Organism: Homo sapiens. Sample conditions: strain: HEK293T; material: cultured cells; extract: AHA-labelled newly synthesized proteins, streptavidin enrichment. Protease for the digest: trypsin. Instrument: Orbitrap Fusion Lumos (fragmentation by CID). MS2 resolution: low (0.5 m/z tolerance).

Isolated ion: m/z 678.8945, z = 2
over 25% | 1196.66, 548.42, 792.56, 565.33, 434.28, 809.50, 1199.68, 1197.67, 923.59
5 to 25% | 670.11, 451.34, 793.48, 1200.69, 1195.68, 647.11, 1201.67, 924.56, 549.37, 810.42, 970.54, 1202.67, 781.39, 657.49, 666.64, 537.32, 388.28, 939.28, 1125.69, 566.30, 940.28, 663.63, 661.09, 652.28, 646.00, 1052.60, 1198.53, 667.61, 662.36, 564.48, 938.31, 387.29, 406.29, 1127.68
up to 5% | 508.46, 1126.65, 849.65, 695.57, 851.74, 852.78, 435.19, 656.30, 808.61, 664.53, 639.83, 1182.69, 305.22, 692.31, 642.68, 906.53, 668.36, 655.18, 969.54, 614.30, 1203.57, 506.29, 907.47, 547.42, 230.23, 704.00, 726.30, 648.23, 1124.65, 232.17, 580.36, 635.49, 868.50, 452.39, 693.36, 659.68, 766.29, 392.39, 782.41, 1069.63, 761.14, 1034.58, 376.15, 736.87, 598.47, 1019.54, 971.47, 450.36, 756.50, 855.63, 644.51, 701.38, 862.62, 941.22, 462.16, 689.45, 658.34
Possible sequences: {"(tmtpro)-QDLMGGK(tmtpro)": 0.90}
Formula: C46[13C]14H103N11[15N]4O17S
Error: +1.2 ppm
Intensity explained: 40%
Protein's organism: Homo sapiens
Neutral mass: 1355.774 Da
Order not shown by the fragments: L3-M4
Marked peaks:
y1 451.34
y2 508.46
y3 565.33
y5 809.50
y6 924.56
b2 548.42
b4 792.56
y1-NH3 434.28
y3-H2O 547.42
p-H2O(2+) 670.11
y1-NH3 iso1 435.19
y1 iso1 452.39
b2 iso1 549.37
y3 iso1 566.30
b4 iso1 793.48
y5 iso1 810.42